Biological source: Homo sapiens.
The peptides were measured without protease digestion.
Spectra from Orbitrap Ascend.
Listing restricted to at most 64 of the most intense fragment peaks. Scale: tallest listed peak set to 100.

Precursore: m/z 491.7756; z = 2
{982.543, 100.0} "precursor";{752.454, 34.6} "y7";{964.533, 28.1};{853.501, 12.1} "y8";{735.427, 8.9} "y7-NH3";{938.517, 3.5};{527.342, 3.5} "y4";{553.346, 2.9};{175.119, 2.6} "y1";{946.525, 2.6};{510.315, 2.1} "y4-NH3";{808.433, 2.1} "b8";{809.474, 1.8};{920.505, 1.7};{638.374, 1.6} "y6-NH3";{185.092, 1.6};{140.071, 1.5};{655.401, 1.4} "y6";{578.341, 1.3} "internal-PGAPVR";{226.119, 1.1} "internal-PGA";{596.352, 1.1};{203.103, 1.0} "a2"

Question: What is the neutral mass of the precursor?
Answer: The expression (m/z − 1.00728) × 2 evaluates to 981.537 Da.

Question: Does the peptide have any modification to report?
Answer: None.

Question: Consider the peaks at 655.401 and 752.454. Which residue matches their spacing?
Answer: The interval measures 97.053 and matches proline (P), residue mass 97.053.

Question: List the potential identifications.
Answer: ETPGAPVRR
Confidence: confident

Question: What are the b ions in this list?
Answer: b8.

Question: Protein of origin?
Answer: Oxysterol-binding protein-related protein 5 (OSBPL5, Q9H0X9), residues 331 to 339.